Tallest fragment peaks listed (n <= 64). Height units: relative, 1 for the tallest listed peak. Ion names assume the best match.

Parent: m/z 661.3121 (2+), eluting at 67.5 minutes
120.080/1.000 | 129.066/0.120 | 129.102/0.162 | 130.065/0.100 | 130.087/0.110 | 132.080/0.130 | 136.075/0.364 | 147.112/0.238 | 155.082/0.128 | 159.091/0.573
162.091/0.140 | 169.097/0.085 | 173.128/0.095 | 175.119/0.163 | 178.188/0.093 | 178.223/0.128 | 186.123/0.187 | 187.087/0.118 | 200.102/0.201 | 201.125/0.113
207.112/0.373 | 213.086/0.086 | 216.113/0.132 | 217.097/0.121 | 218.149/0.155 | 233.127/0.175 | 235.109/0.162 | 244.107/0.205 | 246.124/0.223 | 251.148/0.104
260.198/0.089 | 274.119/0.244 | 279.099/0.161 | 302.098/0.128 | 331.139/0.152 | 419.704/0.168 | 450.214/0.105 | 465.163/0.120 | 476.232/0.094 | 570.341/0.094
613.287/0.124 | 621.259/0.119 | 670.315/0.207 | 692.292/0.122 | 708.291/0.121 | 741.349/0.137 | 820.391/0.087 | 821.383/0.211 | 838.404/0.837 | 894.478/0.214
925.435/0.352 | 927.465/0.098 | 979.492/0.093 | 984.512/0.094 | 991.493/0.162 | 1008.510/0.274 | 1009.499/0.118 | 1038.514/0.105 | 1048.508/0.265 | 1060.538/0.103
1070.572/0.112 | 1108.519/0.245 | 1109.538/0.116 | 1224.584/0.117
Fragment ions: 175.119 y(1), 621.259 y(5), 708.291 y(6), 821.383 y(7), 991.493 y(9), 1048.508 y(10), 274.119 b(2), 331.139 b(3), 984.512 y(10)-CH4SO, 246.124 a(2), 159.091 imm. W
Candidates, best first: {"SWGGILSDM(ox)SPR": "very strong, 99%"}
Mods: oxidation on M9
Error: -2.7 ppm
Matched intensity: 20%
Bond coverage: 6 of 11
Protein match: Retinal-specific phospholipid-transporting ATPase ABCA4 (ABCA4, P78363)
Probable second peptide in the scan: FSGWYDADLSPAGHEEAK, charge 3, m/z 660.63; its peaks: 147.112 y(1), 218.149 y(2), 235.109 b(2), 476.232 y(4), 670.315 y(6), 741.349 y(7), 838.404 y(8), 925.435 y(9), 1038.514 y(10), 1224.584 y(12)

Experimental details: Species sampled: Homo sapiens. Conditions of this sample: material: retinal pigment epithelium, organelle-enriched fraction; clinical group: no AMD (Minnesota Grading System stage 1). Digest: trypsin. Instrument of acquisition: Orbitrap Fusion Lumos.